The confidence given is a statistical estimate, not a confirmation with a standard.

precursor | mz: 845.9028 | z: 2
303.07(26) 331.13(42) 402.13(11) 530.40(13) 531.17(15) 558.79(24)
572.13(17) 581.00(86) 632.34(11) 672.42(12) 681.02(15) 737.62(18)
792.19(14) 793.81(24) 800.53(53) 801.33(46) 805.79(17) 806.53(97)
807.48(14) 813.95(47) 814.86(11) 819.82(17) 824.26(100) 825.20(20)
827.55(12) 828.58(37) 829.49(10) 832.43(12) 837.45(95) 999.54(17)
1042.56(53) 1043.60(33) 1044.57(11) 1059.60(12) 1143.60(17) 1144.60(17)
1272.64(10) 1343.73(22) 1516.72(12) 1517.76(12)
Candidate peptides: {"[Carbamidomethyl]-C[Carbamidomethyl]LAETPLC[Carbamidomethyl]GATERR": "90%"}
Modified residues: carbamidomethylation on the N-terminus, carbamidomethylation on C1 and carbamidomethylation on C8 | Molecular formula: C67H115N23O24S2 | Bond coverage: 6 of 13 | Species: Mus musculus | Neutral mass: 1689.791 Da | Residues the ladder does not order: P6-R13
Interpreted peaks: 303.07: a(2), 331.13: y(2) or b(2), 402.13: b(3), 530.40: y(9)++, 531.17: b(4), 581.00: y(10)++, 632.34: y(5) or b(5), 681.02: y(12)++, 737.62: y(13)++, 824.26: b(7)-H2O, 825.20: b(7)-H2O M+1, 832.43: y(7)-NH3, 1059.60: y(9) or b(9), 1143.60: y(10)-NH3, 1272.64: y(11)-NH3, 1516.72: b(13), 1517.76: b(13) M+1

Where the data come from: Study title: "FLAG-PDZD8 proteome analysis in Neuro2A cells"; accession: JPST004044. Organism(s): Mus musculus. Enzymatic digestion was performed using trypsin. MS used: LTQ Orbitrap. MS2 resolution: low (0.5 m/z tolerance).